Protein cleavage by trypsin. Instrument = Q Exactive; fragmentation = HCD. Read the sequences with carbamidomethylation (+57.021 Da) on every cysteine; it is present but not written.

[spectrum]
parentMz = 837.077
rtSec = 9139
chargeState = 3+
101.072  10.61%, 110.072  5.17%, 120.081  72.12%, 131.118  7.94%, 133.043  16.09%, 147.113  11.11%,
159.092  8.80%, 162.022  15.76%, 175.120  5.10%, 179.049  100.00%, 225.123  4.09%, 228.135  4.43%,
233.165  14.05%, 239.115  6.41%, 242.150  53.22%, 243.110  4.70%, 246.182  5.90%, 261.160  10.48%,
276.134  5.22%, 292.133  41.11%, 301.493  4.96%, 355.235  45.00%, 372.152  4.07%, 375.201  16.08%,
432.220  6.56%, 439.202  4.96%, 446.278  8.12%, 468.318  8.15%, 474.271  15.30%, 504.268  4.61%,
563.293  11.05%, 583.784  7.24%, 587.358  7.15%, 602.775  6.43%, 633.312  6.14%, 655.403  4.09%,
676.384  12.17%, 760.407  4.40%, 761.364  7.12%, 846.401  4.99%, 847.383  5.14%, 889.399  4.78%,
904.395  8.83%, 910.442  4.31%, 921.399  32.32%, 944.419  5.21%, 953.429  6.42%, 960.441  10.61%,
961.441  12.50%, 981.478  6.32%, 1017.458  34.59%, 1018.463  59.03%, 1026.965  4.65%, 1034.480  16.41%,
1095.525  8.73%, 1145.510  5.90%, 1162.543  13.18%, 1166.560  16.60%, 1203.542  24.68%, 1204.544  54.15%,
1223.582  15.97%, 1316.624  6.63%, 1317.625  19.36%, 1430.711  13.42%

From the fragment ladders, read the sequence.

A neutral mass of 2508.209 Da follows from the precursor at m/z 837.077 with charge 3+.

The y series goes from the C-terminus, and its starting value is water plus a proton (19.018):
y1 147.113: +128.095 = K
y2 246.182: +99.069 = V
y4 504.268: +258.086 = possibly E + E
y5 633.312: +129.044 = E
y6 761.364: +128.052 = Q
y7 921.399: +160.035 = C(+57.02)
y8 1034.480: +113.081 = L/I
y9 1162.543: +128.063 = Q
MH+ exceeds the last y ion by 1346.67, corresponding to an unresolved gap

b ions read from the N-terminal end; the starting point is a proton (1.007):
b2 261.160: +260.153 = possibly F + L/I
b3 375.201: +114.041 = N
b4 474.271: +99.070 = V
b5 587.358: +113.087 = L/I

Between the cleavages of b 587.358 and y 1162.543, by the precursor mass: 760.32 = an unresolved gap

What the steps support is <gap 260.153>NVL<gap 760.32>QLCQE<gap 258.086>VK; they leave the rest open. Read L as L or I.

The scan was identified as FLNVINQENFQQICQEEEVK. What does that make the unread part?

The gap of 260.153 is FL, calculated 260.152.
The gap of 760.32 is NQENFQ, calculated 760.314.
The gap of 258.086 is EE, calculated 258.085.
Its calculated mass is 2508.195 Da, and the precursor gives 2508.209.

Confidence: probable, 90%
Peak annotations: imm Q 101.072, imm F 120.081, imm C(cam) 133.043, y_1 147.113, a_2 233.165, y_2 246.182, b_2 261.160, int. NQE 372.152, b_3 375.201, a_4 446.278, b_4 474.271, y_4 504.268, b_5 587.358, y_5 633.312, y_6 761.364, y_7 921.399, y_15-NH3(2+) 953.429, y_8-NH3 1017.458, y_16(2+) 1018.463, y_8 1034.480, y_9-NH3 1145.510, y_9 1162.543